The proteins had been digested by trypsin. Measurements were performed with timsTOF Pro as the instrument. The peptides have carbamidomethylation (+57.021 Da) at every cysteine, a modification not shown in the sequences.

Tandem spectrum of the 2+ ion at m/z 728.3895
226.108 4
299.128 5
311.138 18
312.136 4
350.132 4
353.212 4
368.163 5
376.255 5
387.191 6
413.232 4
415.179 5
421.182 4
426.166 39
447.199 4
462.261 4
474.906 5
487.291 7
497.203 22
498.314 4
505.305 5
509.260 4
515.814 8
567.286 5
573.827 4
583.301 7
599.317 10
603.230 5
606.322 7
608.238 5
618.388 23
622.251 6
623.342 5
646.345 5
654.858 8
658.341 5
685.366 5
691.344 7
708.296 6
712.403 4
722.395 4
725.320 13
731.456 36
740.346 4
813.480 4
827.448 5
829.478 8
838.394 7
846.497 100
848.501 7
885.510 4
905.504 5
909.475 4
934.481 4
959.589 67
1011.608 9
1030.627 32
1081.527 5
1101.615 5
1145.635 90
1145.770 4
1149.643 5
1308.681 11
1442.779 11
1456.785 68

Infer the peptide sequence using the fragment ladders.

The precursor at m/z 728.3895 with charge 2+ has a neutral mass of 1454.764 Da.

For the y series, read from the C-terminus and start from water plus a proton (19.018):
y 376.255: +357.237 = a gap that this step does not resolve
y 505.305: +129.050 = E
y 618.388: +113.083 = L/I
y 731.456: +113.068 = L/I
y 846.497: +115.041 = D
y 959.589: +113.092 = L/I
y 1030.627: +71.038 = A
y 1145.635: +115.008 = D
y 1308.681: +163.046 = Y
Last y ion to whole peptide (MH+): 147.09 = F

From a start of one proton (1.007), the b ions read from the N-terminal end:
b2 311.138: +310.131 = a gap (could be F + Y, in either order)
b3 426.166: +115.028 = D
b4 497.203: +71.037 = A
b6 725.320: +228.117 = a gap (could be D + L/I, or E + V, in either order)
b7 838.394: +113.074 = L/I

Putting the steps together: FYDALDLLE<357.237>. This is not a full sequence. I and L are not distinguished.

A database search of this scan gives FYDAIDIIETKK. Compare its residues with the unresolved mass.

The gap of 357.237 is TKK, calculated 357.238.
Its calculated mass is 1454.766 Da, and the precursor gives 1454.764.

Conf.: firm
Peak annotations:
- 376.255: y3
- 505.305: y4
- 618.388: y5
- 731.456: y6
- 846.497: y7
- 959.589: y8
- 1030.627: y9
- 515.814: y9 2+
- 1145.635: y10
- 1308.681: y11
- 654.858: y11 2+
- 311.138: b2
- 426.166: b3
- 497.203: b4
- 725.320: b6
- 838.394: b7
- 487.291: y4-H2O
- 829.478: y7-NH3
- 646.345: b11-H2O 2+